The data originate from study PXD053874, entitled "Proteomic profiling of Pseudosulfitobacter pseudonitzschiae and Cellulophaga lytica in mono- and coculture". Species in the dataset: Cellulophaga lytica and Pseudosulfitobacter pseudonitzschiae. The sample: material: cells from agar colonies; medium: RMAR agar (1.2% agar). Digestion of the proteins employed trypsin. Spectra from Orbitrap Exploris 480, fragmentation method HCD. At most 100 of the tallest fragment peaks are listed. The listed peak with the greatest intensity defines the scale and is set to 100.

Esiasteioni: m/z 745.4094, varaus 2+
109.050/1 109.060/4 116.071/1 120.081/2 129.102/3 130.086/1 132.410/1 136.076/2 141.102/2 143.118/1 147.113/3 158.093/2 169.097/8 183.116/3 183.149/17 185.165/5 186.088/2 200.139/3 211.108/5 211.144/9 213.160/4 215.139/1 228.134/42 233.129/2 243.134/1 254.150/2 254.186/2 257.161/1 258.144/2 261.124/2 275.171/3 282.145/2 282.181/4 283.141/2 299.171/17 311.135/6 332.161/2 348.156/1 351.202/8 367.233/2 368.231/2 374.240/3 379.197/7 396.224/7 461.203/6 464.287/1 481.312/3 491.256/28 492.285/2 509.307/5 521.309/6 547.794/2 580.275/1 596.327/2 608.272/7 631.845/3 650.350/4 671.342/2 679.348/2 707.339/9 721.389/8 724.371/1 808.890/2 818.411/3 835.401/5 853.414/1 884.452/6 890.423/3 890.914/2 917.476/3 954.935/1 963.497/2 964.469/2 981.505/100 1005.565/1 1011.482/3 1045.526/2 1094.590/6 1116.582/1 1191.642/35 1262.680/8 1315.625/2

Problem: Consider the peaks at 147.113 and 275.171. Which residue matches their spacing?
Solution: gap=128.058; residue=glutamine (Q); residue mass=128.059

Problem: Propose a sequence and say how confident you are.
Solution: LNAPIPYAEFVQK, probability 99%

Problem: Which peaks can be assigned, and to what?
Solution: 147.113 is y_1 | 275.171 is y_2 | 374.240 is y_3 | 521.309 is y_4 | 650.350 is y_5 | 721.389 is y_6 | 884.452 is y_7 | 981.505 is y_8 | 491.256 is y_8^2 | 1094.590 is y_9 | 547.794 is y_9^2 | 1191.642 is y_10 | 596.327 is y_10^2 | 1262.680 is y_11 | 631.845 is y_11^2 | 228.134 is b_2 | 299.171 is b_3 | 396.224 is b_4 | 509.307 is b_5 | 1116.582 is b_10 | 129.102 is y_1-H2O | 130.086 is y_1-NH3 | 257.161 is y_2-H2O | 258.144 is y_2-NH3 | 963.497 is y_8-H2O | 964.469 is y_8-NH3 | 211.108 is b_2-NH3 | 282.145 is b_3-NH3 | 379.197 is b_4-NH3 | 492.285 is b_5-NH3 | 200.139 is a_2 | 368.231 is a_4 | 481.312 is a_5 | 141.102 is int. AP-CO | 158.093 is int. NA-CO | 169.097 is int. AP | 183.149 is int. PI-CO | 186.088 is int. NA | 211.144 is int. PI | 233.129 is int. PY-CO | 261.124 is int. PY | 282.181 is int. API | 283.141 is int. NAP | 332.161 is int. PYA | 348.156 is int. AEF | 461.203 is int. PYAE | 608.272 is int. PYAEF | 671.342 is int. PIPYAE | 707.339 is int. PYAEFV | 120.081 is F immonium | 136.076 is Y immonium

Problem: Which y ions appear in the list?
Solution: y1, y2, y3, y4, y5, y6, y7, y8, y9, y10 and y11.

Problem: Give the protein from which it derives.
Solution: Ribosomal RNA small subunit methyltransferase E (Celly_2594, F0RIR7, Cellulophaga lytica), residues 142 to 154.

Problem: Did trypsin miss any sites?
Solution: It has none.